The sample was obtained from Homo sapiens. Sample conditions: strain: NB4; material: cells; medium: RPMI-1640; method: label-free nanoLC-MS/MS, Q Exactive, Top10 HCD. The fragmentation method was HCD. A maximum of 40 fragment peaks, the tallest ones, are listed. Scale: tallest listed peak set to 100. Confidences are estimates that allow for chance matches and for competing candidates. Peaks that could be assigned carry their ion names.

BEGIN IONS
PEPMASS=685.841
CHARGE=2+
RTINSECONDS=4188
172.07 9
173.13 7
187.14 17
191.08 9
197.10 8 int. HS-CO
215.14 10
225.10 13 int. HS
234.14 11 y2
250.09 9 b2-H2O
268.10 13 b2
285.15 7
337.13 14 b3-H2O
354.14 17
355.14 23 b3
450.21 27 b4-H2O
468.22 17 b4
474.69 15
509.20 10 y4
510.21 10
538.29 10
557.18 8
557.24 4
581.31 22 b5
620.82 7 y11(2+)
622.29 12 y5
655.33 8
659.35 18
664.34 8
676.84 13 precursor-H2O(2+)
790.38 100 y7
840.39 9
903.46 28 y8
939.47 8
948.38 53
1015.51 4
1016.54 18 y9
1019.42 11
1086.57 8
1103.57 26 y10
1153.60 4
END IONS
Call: [Carbamyl]-SHSLLPALC[Carbamidomethyl]DSK, very strong
PTMs: carbamylation on the N-terminus and carbamidomethylation on C9
Chemical formula: C57H95N17O20S
Intensity explained: 59%
Source protein: DNA repair nuclease/redox regulator APEX1 (APEX1, P27695)
Location: 288-299
Measured neutral mass: 1369.667 Da
Residues the ladder does not order: P6-A7, C9-D10, S11-K12